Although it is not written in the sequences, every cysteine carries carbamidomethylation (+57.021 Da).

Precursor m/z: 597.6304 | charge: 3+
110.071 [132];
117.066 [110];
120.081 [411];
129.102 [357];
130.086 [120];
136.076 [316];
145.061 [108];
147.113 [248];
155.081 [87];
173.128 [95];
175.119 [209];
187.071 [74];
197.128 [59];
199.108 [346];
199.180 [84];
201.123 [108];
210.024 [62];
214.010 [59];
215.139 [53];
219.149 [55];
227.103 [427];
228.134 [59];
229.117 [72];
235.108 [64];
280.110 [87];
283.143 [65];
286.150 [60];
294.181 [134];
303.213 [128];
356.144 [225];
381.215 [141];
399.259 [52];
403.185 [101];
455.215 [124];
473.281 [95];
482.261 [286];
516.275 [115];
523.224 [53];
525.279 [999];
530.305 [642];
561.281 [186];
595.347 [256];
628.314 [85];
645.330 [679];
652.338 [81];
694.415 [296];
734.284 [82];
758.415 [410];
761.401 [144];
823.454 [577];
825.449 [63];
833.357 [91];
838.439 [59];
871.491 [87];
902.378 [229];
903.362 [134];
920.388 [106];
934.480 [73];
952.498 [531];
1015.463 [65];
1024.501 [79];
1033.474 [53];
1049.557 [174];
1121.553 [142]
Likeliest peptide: YFGHDNVSILDGGLQR, near certain
PTMs: none; Formula: C79H119N23O25; Theoretical neutral mass: 1789.8747 Da; Precursor error: -3.0 ppm; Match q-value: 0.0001; From protein: Rhodanese domain-containing protein (DPMN_010179, A0A9D4N1L9); Protein positions: 111-126; Observed mass: 1789.869 Da; Order not fixed by the main ion series: Y1-N6, G13-Q15
Peak identities:
110.071 [132] (H immonium);
117.066 [110] (?);
120.081 [411] (F immonium);
129.102 [357] (?);
130.086 [120] (?);
136.076 [316] (Y immonium);
145.061 [108] (?);
147.113 [248] (?);
155.081 [87] (?);
173.128 [95] (?);
175.119 [209] (y(1)+);
187.071 [74] (?);
197.128 [59] (?);
199.108 [346] (?);
199.180 [84] (?);
201.123 [108] (?);
210.024 [62] (?);
214.010 [59] (?);
215.139 [53] (?);
219.149 [55] (?);
227.103 [427] (?);
228.134 [59] (int. GGL);
229.117 [72] (?);
235.108 [64] (?);
280.110 [87] (?);
283.143 [65] (a(2)+);
286.150 [60] (y(2)-NH3+);
294.181 [134] (?);
303.213 [128] (?);
356.144 [225] (?);
381.215 [141] (?);
399.259 [52] (?);
403.185 [101] (?);
455.215 [124] (?);
473.281 [95] (y(4)+);
482.261 [286] (?);
516.275 [115] (?);
523.224 [53] (?);
525.279 [999] (?);
530.305 [642] (y(5)+);
561.281 [186] (?);
595.347 [256] (?);
628.314 [85] (?);
645.330 [679] (y(6)+);
652.338 [81] (?);
694.415 [296] (?);
734.284 [82] (b(6)+);
758.415 [410] (y(7)+);
761.401 [144] (?);
823.454 [577] (?);
825.449 [63] (?);
833.357 [91] (b(7)+);
838.439 [59] (?);
871.491 [87] (y(8)+);
902.378 [229] (b(8)-H2O+);
903.362 [134] (b(8)-NH3+);
920.388 [106] (b(8)+);
934.480 [73] (?);
952.498 [531] (?);
1015.463 [65] (b(9)-H2O+);
1024.501 [79] (?);
1033.474 [53] (b(9)+);
1049.557 [174] (?);
1121.553 [142] (?)

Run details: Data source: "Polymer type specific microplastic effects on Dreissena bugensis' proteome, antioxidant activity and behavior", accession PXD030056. The sample derives from Dreissena rostriformis bugensis. Recorded for this sample: material: digestive gland. The protease here was trypsin. The mass spectrometer used for acquisition was Q Exactive HF-X.